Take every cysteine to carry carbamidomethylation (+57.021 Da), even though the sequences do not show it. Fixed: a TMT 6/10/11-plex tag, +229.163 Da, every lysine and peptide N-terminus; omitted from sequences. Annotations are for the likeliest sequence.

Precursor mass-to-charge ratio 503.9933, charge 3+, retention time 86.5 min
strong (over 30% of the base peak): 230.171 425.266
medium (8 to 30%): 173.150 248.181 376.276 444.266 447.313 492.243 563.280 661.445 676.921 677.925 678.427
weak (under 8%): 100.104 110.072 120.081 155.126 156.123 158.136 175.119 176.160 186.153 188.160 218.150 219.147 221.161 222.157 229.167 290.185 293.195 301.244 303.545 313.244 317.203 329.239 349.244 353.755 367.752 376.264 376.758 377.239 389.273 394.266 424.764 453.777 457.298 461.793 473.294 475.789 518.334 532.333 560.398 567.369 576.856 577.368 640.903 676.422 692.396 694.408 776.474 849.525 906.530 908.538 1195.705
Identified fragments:
* 120.081 = imm. F
* 230.171 = tag ion
* 349.244 = a1
* 367.752 = b2(2+)
* 376.276 = y1
* 377.239 = b1
* 425.266 = b3(2+)
* 447.313 = y2
* 475.789 = b4(2+)
* 532.333 = b5(2+)
* 560.398 = y3
* 567.369 = y6(2+)
* 661.445 = y4
* 776.474 = y5
* 849.525 = b3
Match: FKDTIAK - 99%
Modified residues: only the fixed ones | Mass error: +3.0 ppm | Matched intensity: 53% | Bonds covered: 6 of 6 | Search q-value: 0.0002 | Order not shown by the fragments: none

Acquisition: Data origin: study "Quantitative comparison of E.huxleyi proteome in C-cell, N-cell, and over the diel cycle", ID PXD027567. The sample was taken from Emiliania huxleyi. Proteins were cut into peptides with trypsin. These are HCD spectra acquired on Q Exactive HF.